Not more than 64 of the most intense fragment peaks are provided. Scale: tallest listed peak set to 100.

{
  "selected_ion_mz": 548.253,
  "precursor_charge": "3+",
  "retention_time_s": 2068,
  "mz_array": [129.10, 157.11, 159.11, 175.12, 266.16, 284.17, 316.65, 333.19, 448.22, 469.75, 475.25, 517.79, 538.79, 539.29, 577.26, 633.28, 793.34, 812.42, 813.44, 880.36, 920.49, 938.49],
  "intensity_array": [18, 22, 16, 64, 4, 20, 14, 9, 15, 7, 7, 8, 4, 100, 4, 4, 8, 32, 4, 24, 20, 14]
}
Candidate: QGQAHQISSEEDASR (confidence 0.90)
PTMs: none
From protein: ATP-binding protein (PP_3988, Q88FU4)
Organism: Pseudomonas putida
Precursor neutral mass: 1641.737 Da
Peak labels: 175.12 = y_1, 880.36 = y_8, 157.11 = y_1-H2O, 448.22 = y_4, 316.65 = b_6-H2O^2+, 333.19 = y_3, 793.34 = y_7, 577.26 = y_5, 633.28 = b_6-NH3

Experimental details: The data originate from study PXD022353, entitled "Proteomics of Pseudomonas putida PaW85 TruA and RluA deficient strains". The sample was sourced from Pseudomonas putida KT2440. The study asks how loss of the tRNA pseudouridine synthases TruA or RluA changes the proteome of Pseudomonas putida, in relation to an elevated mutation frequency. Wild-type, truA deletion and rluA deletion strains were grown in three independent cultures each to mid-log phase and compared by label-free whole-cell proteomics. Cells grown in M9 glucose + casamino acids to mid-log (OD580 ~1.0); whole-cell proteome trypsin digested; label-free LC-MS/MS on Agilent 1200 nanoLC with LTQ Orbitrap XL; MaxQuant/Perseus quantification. Sample details: strain: PaW85 (KT2440 isogenic); material: whole cells; genotype: wild type; medium: M9 glucose + casamino acids; time: mid-log phase. Proteolysis: trypsin. The instrument used was LTQ Orbitrap XL.